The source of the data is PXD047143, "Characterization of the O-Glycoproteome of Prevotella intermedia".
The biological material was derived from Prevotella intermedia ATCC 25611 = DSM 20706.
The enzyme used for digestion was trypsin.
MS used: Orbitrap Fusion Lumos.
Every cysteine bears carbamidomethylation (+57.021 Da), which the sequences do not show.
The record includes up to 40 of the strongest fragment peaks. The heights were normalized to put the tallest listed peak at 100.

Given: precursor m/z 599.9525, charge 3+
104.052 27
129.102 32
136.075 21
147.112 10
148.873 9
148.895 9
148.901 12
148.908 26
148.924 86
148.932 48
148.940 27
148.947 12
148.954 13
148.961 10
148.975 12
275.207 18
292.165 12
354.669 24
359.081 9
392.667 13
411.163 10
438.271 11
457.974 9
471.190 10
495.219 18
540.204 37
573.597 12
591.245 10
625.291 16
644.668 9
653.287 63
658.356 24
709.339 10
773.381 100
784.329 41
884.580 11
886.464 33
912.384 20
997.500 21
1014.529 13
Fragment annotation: 147.112 y_1 | 275.207 y_2 | 438.271 y_3 | 658.356 y_5 | 773.381 y_6 | 886.464 y_7 | 1014.529 y_8 | 411.163 b_4 | 540.204 b_5 | 653.287 b_6 | 784.329 b_7 | 392.667 b_7++ | 912.384 b_8 | 129.102 y_1-H2O | 997.500 y_8-NH3 | 625.291 a_6 | 292.165 internal-YK | 495.219 internal-HDEL | 104.052 immonium M | 136.075 immonium Y
Match: GTHDELMQLN[Deamidated]GYYKK (confident, 99%)
PTMs: deamidation on N10
Formula: C79H120N20O26S
Precursor error: -2.6 ppm
Explained intensity: 60%
Backbone bonds with an ion: 10 of 14
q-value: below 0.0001
Measured neutral mass: 1796.836 Da
Residues the ladder does not order: G1-D4, G11-Y12